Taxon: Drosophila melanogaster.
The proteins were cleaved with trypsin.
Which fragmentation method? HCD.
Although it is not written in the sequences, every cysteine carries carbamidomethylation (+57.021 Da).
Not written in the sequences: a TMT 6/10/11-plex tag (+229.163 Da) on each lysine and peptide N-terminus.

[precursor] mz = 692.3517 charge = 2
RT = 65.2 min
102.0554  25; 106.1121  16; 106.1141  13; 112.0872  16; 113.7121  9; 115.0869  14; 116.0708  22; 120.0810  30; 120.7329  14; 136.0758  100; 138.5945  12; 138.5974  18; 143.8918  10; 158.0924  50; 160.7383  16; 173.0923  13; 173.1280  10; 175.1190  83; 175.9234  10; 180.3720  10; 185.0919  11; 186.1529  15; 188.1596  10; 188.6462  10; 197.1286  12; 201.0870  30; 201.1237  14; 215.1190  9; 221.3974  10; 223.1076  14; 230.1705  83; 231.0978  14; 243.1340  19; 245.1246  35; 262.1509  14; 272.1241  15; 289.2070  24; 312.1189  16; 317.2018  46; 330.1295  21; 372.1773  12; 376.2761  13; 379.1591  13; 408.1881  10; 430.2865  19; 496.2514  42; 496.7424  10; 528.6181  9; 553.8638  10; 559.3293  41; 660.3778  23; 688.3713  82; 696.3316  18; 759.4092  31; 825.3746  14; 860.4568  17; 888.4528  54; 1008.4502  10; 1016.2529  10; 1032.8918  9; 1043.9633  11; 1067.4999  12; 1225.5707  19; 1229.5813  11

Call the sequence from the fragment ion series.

For precursor m/z 692.3517 and charge 2+: neutral mass 1382.689 Da.

From a start of water plus a proton (19.018), the y ions read from the C-terminal end:
y1 175.1190: +156.1012 = R
y2 262.1509: +87.0319 = S
y4 496.2514: +234.1005 = a gap that may be A + Y, or F + S, or H + P (this step gives no order)
y6 696.3316: +200.0802 = a gap that may be A + E (this step gives no order)
y7 825.3746: +129.0430 = E
y9 1067.4999: +242.1253 = a gap that may be E + L/I (this step gives no order)
What remains between the final y ion and the whole peptide (MH+)? 316.20 = S with the terminal +229.16

The b ladder begins at 1.007 (a proton) and is read from the N-terminus:
b1 317.2018: +316.1945 = S with the terminal +229.16
b2 430.2865: +113.0847 = L/I
b3 559.3293: +129.0428 = E
b4 688.3713: +129.0420 = E
b5 759.4092: +71.0379 = A
b6 888.4528: +129.0436 = E

Reading, N- to C-terminus: SLEEAE{234.1005}SR (unresolved stretches are given as masses). Mass does not tell L from I, so L stands for either.

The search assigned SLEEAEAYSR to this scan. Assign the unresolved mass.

- AY: calculated 234.100, observed 234.1005
Total: 1382.688 Da calculated, 1382.689 Da from the precursor.

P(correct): 0.99
Peak labels: 102.06 is immonium E; 112.09 is immonium R-17; 136.08 is immonium Y; 158.09 is y1-17; 173.09 is EA-28 internal; 175.12 is y1; 201.09 is EA internal; 230.17 is tag ion; 243.13 is LE internal; 245.12 is y2-17; 262.15 is y2; 272.12 is AEA internal; 289.21 is a1; 312.12 is EEA-18 internal; 317.20 is b1; 330.13 is EEA internal; 372.18 is LEE internal; 408.19 is y3-17; 430.29 is b2; 496.25 is y4; 559.33 is b3; 660.38 is a4; 688.37 is b4; 696.33 is y6; 759.41 is b5; 825.37 is y7; 860.46 is a6; 888.45 is b6; 1067.50 is y9